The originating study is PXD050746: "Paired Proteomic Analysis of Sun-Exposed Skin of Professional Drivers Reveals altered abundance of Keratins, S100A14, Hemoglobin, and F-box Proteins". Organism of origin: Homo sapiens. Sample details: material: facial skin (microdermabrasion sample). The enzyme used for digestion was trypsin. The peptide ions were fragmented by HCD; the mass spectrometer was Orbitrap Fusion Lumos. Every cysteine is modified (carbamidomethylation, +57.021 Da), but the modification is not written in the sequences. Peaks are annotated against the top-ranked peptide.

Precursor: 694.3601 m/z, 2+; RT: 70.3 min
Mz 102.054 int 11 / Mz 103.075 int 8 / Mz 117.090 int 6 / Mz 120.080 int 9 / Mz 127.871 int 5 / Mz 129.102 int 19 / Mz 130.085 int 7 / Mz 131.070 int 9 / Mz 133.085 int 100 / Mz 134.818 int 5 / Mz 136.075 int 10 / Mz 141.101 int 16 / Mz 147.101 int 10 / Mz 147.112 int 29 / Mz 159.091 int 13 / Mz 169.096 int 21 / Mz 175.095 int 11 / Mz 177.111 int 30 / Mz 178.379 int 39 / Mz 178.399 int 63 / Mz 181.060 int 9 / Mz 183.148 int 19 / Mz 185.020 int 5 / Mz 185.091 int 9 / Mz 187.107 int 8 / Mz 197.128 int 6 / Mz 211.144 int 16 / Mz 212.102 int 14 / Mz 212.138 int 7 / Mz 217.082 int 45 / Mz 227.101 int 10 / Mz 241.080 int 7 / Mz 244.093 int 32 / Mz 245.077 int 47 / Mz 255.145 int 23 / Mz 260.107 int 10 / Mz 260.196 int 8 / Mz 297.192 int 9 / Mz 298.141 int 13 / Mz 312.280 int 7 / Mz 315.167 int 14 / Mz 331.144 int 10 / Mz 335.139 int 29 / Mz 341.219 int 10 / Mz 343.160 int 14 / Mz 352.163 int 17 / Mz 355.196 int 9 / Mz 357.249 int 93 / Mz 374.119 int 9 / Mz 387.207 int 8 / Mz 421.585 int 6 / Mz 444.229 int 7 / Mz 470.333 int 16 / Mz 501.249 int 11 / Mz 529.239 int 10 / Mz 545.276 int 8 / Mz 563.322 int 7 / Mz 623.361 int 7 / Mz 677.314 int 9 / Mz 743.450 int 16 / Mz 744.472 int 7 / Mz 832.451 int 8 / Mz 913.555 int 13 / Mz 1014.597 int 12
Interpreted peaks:
147.112 y1 +K
260.196 y2 +L
357.249 y3 +P
470.333 y4 +L
743.450 y6 +CL
913.555 y8 +GL
1014.597 y9 +T
245.077 b2 +DE
374.119 b3 +E
129.102 y1-H2O
130.085 y1-NH3
563.322 y10-H2O^2
217.082 a2
331.144 internal GLC
387.207 internal LCL
444.229 internal GLCL
102.054 imm E
Suggested sequence: DEETGLCLLPLK (secure, 99%)
Modified residues: only the fixed ones; Molecular formula: C60H102N14O21S; Theoretical neutral mass: 1386.7065 Da; Error: -0.6 ppm; Cleavages seen: 8 of 11; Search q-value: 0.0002; Organism: Homo sapiens; Order not fixed by the main ion series: D1-E2, G5-L6, C7-L8